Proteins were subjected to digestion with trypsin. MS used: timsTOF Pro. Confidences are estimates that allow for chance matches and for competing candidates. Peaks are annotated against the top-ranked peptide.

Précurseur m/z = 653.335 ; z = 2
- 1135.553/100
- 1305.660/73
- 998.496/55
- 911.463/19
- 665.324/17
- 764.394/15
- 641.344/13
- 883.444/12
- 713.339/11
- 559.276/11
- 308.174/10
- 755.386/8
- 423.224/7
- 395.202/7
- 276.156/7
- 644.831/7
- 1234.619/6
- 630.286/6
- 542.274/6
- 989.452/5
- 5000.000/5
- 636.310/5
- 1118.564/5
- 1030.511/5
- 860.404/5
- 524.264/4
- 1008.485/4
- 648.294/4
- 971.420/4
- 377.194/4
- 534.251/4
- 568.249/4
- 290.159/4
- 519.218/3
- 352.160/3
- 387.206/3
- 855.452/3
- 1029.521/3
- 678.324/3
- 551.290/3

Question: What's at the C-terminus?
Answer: Lysine [K].

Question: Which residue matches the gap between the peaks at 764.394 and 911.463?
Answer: Spacing 147.069 -> phenylalanine (F), residue mass 147.068.

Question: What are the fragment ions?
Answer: 276.156 (y2 +EK), 423.224 (y3 +F), 665.324 (y5 +NQ), 764.394 (y6 +V), 911.463 (y7 +F), 998.496 (y8 +S), 1135.553 (y9 +H), 1234.619 (y10 +V), 308.174 (b3 +AVH), 395.202 (b4 +S), 542.274 (b5 +F), 641.344 (b6 +V), 755.386 (b7 +N), 883.444 (b8 +Q), 1030.511 (b9 +F), 534.251 (y4-NH3), 648.294 (y5-NH3), 559.276 (y9-H2O++), 290.159 (b3-H2O), 377.194 (b4-H2O), 524.264 (b5-H2O), 855.452 (a8), 1305.660 (precursor), 519.218 (internal NQFE)

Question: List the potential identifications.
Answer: AVHSFVNQFEK - 0.99

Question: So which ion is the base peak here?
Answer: m/z 1135.553 is identified as y9, representing the last 9 residues (HSFVNQFEK), charge 1+.

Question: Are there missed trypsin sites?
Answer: It has none.

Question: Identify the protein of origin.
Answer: ubiquitinyl hydrolase 1 (EDS130_LOCUS22847, A0A814T3U2, Adineta ricciae), residues 473 to 483; the same sequence is also encoded elsewhere (other genes: 2).